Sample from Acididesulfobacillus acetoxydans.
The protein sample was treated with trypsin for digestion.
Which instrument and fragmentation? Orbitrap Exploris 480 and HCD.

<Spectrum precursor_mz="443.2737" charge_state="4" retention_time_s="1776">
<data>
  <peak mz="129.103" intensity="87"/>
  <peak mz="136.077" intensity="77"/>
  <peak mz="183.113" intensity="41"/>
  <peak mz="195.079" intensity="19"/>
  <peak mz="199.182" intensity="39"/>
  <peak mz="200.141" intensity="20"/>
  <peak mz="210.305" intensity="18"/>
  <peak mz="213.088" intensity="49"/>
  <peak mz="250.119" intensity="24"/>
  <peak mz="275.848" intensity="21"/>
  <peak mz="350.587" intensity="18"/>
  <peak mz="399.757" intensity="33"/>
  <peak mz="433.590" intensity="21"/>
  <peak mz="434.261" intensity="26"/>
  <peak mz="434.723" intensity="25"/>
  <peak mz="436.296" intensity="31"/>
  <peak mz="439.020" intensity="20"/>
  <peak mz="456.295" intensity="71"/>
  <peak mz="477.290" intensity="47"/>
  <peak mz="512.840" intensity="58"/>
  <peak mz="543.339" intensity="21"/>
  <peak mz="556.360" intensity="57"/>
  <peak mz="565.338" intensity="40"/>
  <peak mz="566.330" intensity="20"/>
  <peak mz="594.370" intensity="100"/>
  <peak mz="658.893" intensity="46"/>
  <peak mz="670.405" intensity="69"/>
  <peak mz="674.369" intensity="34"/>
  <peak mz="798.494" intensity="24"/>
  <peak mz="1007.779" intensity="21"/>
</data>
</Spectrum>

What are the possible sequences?
QVLLEYLLKNPGKVR
Estimated probability: 0.99
Alternative assignments: -

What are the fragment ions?
594.370	y10 2+
136.077	imm(Y)
456.295	y8 2+
670.405	y6
512.840	y9 2+
556.360	y5
477.290	y12 3+
658.893	y11 2+
565.338	b5-H2O
399.757	y7 2+
436.296	b4-H2O
798.494	y7
200.141	a2
566.330	b5-NH3
439.020	precursor-NH3 4+

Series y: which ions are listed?
y5, y6, y7, y8, y9, y10, y11 and y12.

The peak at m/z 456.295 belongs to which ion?
m/z 456.295 is assigned as y8 2+, that is, the last 8 residues (LKNPGKVR), charge 2+.